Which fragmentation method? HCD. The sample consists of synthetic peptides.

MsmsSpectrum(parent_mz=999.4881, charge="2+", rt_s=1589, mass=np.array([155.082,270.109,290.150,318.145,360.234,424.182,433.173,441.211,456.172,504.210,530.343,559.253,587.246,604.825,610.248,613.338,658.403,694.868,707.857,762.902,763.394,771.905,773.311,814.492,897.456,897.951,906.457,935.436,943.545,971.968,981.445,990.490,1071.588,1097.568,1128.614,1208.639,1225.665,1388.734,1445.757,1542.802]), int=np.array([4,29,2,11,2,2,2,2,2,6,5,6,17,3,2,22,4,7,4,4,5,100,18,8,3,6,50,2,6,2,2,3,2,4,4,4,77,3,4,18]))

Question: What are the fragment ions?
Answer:
360.234  y(3)
530.343  y(5)
658.403  y(6)
814.492  y(8)
1071.588  y(10)
1128.614  y(11)
1225.665  y(12)
613.338  y(12) 2+
1388.734  y(13)
694.868  y(13) 2+
1445.757  y(14)
1542.802  y(15)
771.905  y(15) 2+
906.457  y(18) 2+
456.172  b(5)
610.248  b(7)
773.311  b(8)
1208.639  y(12)-NH3
604.825  y(12)-NH3 2+
762.902  y(15)-H2O 2+
763.394  y(15)-NH3 2+
897.456  y(18)-H2O 2+
897.951  y(18)-NH3 2+
990.490  precursor-H2O 2+
155.082  int PG
270.109  int PGD
318.145  int PGY
424.182  int PGDPG
433.173  int DPGY
587.246  int PGDPGY

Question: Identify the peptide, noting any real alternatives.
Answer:
  GEPGDPGYPGQEGVQGLRGK: 0.99

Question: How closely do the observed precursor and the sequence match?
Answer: The mass error is +0.7 ppm, as the calculated m/z is 999.4874.

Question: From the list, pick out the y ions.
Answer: y3, y5, y6, y8, y10, y11, y12, y13, y14, y15 and y18.